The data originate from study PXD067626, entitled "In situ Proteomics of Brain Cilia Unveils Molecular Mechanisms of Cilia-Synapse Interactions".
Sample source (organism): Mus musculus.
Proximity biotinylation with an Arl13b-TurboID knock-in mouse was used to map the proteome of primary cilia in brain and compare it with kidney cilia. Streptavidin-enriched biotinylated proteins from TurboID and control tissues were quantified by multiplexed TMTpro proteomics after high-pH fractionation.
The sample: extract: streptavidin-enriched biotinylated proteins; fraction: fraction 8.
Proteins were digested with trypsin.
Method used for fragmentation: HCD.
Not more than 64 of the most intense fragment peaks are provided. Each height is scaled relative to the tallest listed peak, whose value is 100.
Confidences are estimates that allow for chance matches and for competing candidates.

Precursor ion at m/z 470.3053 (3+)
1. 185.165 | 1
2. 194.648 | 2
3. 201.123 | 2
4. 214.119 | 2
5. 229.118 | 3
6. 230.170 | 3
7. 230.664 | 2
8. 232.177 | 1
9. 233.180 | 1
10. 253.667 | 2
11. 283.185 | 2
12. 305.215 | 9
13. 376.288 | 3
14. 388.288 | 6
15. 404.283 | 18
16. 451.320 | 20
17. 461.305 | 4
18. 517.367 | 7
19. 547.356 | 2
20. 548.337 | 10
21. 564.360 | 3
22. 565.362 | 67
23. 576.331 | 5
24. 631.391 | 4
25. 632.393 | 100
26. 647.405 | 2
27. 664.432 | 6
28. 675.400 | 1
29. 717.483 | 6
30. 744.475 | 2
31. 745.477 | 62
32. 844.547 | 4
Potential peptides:
1. (tmtpro)-VIDLVNK(tmtpro) (near certain)
Modifications: a TMTpro tag on the N-terminus and a TMTpro tag on K7
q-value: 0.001
Protein's organism: Mus musculus
Observed mass: 1407.894 Da
Residues the ladder does not order: none
Fragment assignments: 201.123 -> internal-ID-28, 214.119 -> internal-VN, 229.118 -> internal-ID, 283.185 -> y2(2+), 305.215 -> whole tag, 376.288 -> a1, 404.283 -> b1, 451.320 -> y1, 517.367 -> b2, 547.356 -> y2-18, 548.337 -> y2-17, 565.362 -> y2, 632.393 -> b3, 647.405 -> y3-17, 664.432 -> y3, 717.483 -> a4, 745.477 -> b4, 844.547 -> b5